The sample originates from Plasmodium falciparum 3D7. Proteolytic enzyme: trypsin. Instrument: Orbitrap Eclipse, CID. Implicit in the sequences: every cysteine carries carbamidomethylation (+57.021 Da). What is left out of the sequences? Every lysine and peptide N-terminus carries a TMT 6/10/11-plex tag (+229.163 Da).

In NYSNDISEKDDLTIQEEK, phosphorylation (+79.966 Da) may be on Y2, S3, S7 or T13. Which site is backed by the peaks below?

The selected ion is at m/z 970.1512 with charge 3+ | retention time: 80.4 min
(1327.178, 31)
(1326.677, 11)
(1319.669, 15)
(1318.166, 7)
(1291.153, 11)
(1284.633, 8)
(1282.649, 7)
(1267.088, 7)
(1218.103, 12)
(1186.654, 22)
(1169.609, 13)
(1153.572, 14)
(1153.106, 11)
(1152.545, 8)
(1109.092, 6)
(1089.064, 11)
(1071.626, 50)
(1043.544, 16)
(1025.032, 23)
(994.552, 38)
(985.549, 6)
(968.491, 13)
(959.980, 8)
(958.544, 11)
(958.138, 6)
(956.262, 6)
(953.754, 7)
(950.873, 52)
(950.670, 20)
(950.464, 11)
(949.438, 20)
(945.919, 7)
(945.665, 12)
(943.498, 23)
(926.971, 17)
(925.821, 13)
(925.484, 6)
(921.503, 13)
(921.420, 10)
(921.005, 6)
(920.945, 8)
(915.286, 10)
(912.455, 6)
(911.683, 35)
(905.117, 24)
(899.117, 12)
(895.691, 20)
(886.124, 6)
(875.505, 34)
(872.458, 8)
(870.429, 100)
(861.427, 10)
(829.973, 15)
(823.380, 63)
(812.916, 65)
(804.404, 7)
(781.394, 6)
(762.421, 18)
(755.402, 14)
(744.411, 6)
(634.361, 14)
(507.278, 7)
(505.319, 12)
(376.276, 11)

The observation of b10++ at 812.916, b11++ at 870.429 and b12++ at 926.971 is consistent with T13 and inconsistent with S7. Fits T13, not S3: b10++ at 812.916, b5+ at 823.380 and b11++ at 870.429. Placement on T13 fits b10++ at 812.916, b5+ at 823.380 and b11++ at 870.429; placement on Y2 does not. The answer is T13, corresponding to NYSNDISEKDDLT(+79.97)IQEEK.

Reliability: confident
Peaks accounted for:
376.276  y1+
505.319  y2+
634.361  y3+
762.421  y4+
875.505  y5+
1169.609  y7+
1284.633  y8+
1043.544  y13++
507.278  b2+
823.380  b5+
1152.545  b8+
755.402  b9++
812.916  b10++
870.429  b11++
926.971  b12++
1267.088  b17++
744.411  y4-H2O+
958.544  y6-H3PO4+
1071.626  y7-H3PO4+
1186.654  y8-H3PO4+
829.973  y10-H3PO4++
994.552  y13-H3PO4++
1109.092  y15-H3PO4++
804.404  b10-NH3++
861.427  b11-H2O++
968.491  b13-H3PO4++
1025.032  b14-H3PO4++
1089.064  b15-H3PO4++
1218.103  b17-H3PO4++